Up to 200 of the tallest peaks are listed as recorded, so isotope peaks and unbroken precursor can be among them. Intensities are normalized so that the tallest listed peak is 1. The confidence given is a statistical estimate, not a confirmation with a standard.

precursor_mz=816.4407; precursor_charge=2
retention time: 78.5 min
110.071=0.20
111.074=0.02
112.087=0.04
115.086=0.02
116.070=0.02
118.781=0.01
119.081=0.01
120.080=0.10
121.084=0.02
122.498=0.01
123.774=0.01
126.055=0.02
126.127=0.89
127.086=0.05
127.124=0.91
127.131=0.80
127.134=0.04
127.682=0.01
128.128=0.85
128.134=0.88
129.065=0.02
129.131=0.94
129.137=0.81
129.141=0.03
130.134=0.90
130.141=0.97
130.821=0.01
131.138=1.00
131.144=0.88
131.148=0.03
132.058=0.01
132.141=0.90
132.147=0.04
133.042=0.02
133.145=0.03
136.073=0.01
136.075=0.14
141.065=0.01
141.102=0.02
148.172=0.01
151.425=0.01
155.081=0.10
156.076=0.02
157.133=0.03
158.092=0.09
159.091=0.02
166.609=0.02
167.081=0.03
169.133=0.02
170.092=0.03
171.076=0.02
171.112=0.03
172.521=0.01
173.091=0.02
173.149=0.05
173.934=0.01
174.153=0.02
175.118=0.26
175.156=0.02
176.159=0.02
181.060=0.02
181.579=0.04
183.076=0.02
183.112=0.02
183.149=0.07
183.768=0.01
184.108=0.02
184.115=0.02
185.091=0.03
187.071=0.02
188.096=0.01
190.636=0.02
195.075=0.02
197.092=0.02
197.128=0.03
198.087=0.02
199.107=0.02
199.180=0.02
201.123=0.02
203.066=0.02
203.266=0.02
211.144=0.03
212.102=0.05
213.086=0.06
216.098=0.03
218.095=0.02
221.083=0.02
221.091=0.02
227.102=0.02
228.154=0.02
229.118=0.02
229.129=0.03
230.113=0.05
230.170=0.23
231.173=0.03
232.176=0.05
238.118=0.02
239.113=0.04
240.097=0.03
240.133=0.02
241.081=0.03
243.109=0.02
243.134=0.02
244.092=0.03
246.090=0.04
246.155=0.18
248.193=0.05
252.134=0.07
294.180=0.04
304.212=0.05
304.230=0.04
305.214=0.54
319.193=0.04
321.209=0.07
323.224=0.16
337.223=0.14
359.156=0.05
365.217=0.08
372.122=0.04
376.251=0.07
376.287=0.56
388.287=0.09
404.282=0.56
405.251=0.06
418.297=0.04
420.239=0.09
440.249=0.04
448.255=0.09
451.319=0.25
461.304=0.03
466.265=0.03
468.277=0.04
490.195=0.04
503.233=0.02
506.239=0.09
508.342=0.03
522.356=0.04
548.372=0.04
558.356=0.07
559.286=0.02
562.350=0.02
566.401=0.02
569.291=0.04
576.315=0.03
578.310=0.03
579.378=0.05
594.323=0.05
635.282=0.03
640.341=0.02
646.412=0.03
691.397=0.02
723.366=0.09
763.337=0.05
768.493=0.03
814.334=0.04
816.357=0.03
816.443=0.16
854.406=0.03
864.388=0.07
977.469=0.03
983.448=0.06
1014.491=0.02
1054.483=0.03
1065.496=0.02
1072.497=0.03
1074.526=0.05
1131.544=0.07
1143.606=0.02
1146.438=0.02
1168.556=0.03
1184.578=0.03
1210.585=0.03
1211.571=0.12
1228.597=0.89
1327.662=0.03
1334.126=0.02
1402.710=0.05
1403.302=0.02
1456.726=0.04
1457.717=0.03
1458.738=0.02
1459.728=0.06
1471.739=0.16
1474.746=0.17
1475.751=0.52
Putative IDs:
  [TMTpro]-VPGPLTQEMEAR - firm
Chemical formula: C64[13C]7H119N17[15N]2O22S
Calculated mass: 1630.8673 Da
Mass error: -0.3 ppm
Share of listed intensity explained: 72%
Bonds covered: 10 of 11
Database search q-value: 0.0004
Species: Mus musculus
Neutral mass: 1630.867 Da
Order not fixed by the main ion series: M9-E10
Peaks accounted for: 112.087 (imm R-NH3) | 126.127 (reporter) | 127.124 (reporter) | 127.131 (reporter) | 127.134 (reporter) | 128.128 (reporter) | 128.134 (reporter) | 129.131 (reporter) | 129.137 (reporter) | 129.141 (reporter) | 130.134 (reporter) | 130.141 (reporter) | 131.138 (reporter) | 131.144 (reporter) | 131.148 (reporter) | 132.141 (reporter) | 132.147 (reporter) | 133.145 (reporter) | 158.092 (y1-NH3+) | 175.118 (y1+) | 229.129 (y2-NH3+) | 246.155 (y2+) | 252.134 (int. PGP) | 305.214 (whole tag) | 359.156 (int. TQE) | 365.217 (int. PGPL) | 376.287 (a1+) | 404.282 (b1+) | 440.249 (int. PLTQ) | 466.265 (int. PGPLT) | 490.195 (int. TQEM) | 506.239 (y4+) | 558.356 (b3+) | 569.291 (int. PLTQE) | 594.323 (int. PGPLTQ) | 635.282 (y5+) | 763.337 (y6+) | 768.493 (b5+) | 816.443 (p++) | 864.388 (y7+) | 977.469 (y8+) | 1074.526 (y9+) | 1131.544 (y10+) | 1210.585 (y11-H2O+) | 1211.571 (y11-NH3+) | 1228.597 (y11+)

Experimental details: Sample source (organism): Mus musculus. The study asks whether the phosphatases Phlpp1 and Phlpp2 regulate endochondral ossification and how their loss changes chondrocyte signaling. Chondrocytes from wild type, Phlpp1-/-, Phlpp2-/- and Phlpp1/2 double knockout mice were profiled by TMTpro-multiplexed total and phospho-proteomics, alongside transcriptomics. The sample: material: chondrocytes; extract: total protein (unenriched); fraction: 01. The peptides result from digestion with trypsin. Mass spectrometer: Orbitrap Fusion Lumos.